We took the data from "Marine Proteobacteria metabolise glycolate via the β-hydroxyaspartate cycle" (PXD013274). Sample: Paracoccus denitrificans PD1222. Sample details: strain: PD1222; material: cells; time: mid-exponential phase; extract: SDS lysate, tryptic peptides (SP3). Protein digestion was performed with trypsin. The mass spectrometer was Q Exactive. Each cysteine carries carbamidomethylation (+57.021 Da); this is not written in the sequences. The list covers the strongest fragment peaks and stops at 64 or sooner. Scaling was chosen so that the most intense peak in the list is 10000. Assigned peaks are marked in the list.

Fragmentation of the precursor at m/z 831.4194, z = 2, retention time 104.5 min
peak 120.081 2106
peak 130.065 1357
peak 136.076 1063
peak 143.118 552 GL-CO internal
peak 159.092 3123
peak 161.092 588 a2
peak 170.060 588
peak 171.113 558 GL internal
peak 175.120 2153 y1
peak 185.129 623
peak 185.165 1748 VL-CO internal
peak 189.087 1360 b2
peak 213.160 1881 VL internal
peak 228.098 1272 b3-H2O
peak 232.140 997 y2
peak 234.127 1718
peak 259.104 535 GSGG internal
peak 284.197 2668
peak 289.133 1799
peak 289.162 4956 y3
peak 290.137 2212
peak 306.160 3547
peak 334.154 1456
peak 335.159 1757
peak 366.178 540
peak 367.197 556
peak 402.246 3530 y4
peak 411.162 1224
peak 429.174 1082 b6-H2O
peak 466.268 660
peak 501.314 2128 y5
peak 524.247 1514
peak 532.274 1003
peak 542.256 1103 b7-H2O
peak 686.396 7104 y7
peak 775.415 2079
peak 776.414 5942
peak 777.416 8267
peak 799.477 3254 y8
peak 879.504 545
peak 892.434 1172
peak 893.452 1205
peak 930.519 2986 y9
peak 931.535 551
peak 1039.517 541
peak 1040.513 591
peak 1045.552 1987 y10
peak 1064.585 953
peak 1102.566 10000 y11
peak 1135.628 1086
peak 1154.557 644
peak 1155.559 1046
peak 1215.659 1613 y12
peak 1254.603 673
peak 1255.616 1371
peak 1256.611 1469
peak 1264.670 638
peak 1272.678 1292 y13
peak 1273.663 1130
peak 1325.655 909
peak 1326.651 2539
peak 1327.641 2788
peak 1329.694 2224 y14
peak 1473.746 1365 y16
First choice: STGSGGLGDMLGQVLGGR (prob. 99%)
Modified residues: none
Calculated mass: 1660.8203 Da
Precursor mass error: +2.4 ppm
Cleavages seen: 14 of 17
Source protein: Tellurite resistance TerB family protein (Pden_0733, A1B001)
Species: Paracoccus denitrificans
Observed mass: 1660.824 Da
Residues the ladder does not order: S1-T2, G3-S4, G12-Q13